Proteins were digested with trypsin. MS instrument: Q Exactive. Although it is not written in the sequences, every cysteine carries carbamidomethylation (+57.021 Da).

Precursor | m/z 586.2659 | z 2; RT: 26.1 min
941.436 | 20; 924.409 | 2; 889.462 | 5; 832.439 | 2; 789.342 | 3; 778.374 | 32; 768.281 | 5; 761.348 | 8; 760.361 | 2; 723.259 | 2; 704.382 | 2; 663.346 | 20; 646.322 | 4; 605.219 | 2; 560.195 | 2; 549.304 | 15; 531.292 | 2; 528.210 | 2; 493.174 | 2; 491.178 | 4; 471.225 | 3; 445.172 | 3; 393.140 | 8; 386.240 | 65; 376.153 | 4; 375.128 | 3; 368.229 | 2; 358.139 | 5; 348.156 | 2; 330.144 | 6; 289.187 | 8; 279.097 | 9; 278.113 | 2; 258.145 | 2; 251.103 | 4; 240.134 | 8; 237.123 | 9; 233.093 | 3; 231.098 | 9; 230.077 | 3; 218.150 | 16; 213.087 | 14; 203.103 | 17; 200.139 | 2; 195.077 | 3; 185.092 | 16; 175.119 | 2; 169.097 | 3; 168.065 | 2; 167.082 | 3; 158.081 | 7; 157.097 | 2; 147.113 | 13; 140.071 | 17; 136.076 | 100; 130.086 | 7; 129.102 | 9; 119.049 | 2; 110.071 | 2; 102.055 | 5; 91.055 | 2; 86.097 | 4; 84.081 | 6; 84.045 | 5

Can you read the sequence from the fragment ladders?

With a charge of 2+, the precursor at m/z 586.2659 amounts to 1170.517 Da as a neutral molecule.

y ladder as read from the C-terminus, with water plus a proton (19.018) as the base:
y1 147.113: +128.095 = K
y2 218.150: +71.037 = A
y3 289.187: +71.037 = A
y4 386.240: +97.053 = P
y5 549.304: +163.064 = Y
y6 663.346: +114.042 = N
y7 778.374: +115.028 = D
y8 941.436: +163.062 = Y
Whole peptide (MH+) minus the last y ion: 230.09 = a gap, perhaps E + T

Putting the steps together: <gap 230.09>YDNYPAAK. This is not a full sequence.

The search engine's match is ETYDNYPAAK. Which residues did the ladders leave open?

ET accounts for the 230.09 gap (calc. 230.090).
Peptide mass: 1170.519 Da (calculated).

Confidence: firm
Peak labels: immonium E-H2O at 84.045; immonium K-NH3 at 84.081; a1 at 102.055; y1-H2O at 129.102; y1-NH3 at 130.086; immonium Y at 136.076; y1 at 147.113; internal-PA at 169.097; y2-H2O at 200.139; a2 at 203.103; b2-H2O at 213.087; y2 at 218.150; internal-DN at 230.077; b2 at 231.098; internal-PAA at 240.134; internal-YD-CO at 251.103; internal-NY at 278.113; internal-YD at 279.097; y3 at 289.187; y4-H2O at 368.229; b3-H2O at 376.153; y4 at 386.240; internal-YDN at 393.140; y8²⁺ at 471.225; b4-H2O at 491.178; y5 at 549.304; b5-H2O at 605.219; y6-NH3 at 646.322; y6 at 663.346; y7-H2O at 760.361; y7-NH3 at 761.348; b6-H2O at 768.281; y7 at 778.374; y8-NH3 at 924.409; y8 at 941.436